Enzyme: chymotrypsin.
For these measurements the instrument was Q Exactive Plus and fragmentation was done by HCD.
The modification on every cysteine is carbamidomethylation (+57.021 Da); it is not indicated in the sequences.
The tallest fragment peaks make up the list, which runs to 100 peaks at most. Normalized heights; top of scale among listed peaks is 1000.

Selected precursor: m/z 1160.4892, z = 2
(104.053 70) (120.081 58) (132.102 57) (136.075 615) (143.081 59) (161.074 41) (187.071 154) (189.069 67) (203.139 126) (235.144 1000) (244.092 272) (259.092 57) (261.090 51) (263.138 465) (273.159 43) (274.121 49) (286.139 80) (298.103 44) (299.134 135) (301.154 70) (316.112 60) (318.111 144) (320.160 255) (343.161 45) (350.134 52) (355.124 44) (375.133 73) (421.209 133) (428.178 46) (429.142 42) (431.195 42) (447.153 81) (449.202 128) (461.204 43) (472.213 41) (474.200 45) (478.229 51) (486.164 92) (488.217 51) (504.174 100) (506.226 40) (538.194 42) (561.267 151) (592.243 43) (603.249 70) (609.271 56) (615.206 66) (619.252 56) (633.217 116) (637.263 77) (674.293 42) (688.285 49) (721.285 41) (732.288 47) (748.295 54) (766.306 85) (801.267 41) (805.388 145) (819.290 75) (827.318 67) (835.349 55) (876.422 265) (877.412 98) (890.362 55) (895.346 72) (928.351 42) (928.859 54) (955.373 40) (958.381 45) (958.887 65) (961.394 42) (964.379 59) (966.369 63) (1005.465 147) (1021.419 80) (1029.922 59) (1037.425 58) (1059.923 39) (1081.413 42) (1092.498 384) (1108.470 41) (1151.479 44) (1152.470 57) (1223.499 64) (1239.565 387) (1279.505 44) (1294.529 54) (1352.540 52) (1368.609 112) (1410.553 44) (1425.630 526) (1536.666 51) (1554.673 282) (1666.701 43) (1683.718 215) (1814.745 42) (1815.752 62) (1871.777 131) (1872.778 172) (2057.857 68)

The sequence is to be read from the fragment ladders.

Converting the precursor at m/z 1160.4892 (2+) to neutral mass gives 2318.964 Da.

For the y series, read from the C-terminus and start from water plus a proton (19.018):
y1 132.102: +113.084 = L/I
y2 203.139: +71.037 = A
y ion 805.388: +602.249 = a stretch that the mass alone does not identify
y ion 876.422: +71.034 = A
y ion 1005.465: +129.043 = E
y ion 1092.498: +87.033 = S
y ion 1239.565: +147.067 = F
y ion 1368.609: +129.044 = E
y ion 1425.630: +57.021 = G
y ion 1554.673: +129.043 = E
y ion 1683.718: +129.045 = E
y ion 1814.745: +131.027 = M
y ion 1871.777: +57.032 = G
Mass difference, last y ion to MH+: 448.19 = a stretch that the mass alone does not identify

b ladder, starting at 1.007 for a proton, read from the N-terminus:
b2 263.138: +262.131 = perhaps V + Y (order unknown)
b3 320.160: +57.022 = G
b4 449.202: +129.042 = E
b5 506.226: +57.024 = G
b6 637.263: +131.037 = M
b7 766.306: +129.043 = E
b8 895.346: +129.040 = E
b ion 1081.413: +186.067 = perhaps W, or A + D, or E + G (order unknown)

These steps get as far as [262.131]GEGMEEGEFSEA[602.249]AL, leaving the gaps open. Mass does not tell L from I, so L stands for either.

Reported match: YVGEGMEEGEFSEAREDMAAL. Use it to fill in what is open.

- YV: calculated 262.132, observed 262.131
- REDMA: calculated 602.248, observed 602.249
The whole peptide comes to 2318.967 Da, against 2318.964 measured.

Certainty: 99%
Identified fragments:
235.144	a2
136.075	immonium Y
1425.630	y13
263.138	b2
1239.565	y11
1092.498	y10
1554.673	y14
244.092	int. GEG
876.422	y8
320.160	b3
1683.718	y15
1872.778	y17 isotope
187.071	int. GE
1005.465	y9
805.388	y7
318.111	int. EGM
421.209	a4
1871.777	y17
449.202	b4
203.139	y2
1368.609	y12
766.306	b7
447.153	int. EGME
286.139	int. VGE
637.263	b6
375.133	int. GEGM
895.346	b8
104.053	immonium M
189.069	int. GM
958.887	b17 2+ isotope
1815.752	y16 isotope
316.112	int. EEG
143.081	int. AA
120.081	immonium F
132.102	y1
259.092	int. EE
619.252	b6-H2O
609.271	a6
748.295	b7-H2O
261.090	int. ME
478.229	a5
1536.666	y14-H2O
488.217	b5-H2O
274.121	int. MAA
958.381	b17 2+
343.161	int. VGEG
298.103	int. EEG-H2O
1151.479	precursor-H2O 2+
1666.701	y15-NH3
431.195	b4-H2O
1081.413	b10
1814.745	y16
472.213	int. ARED
161.074	int. GM-CO
506.226	b5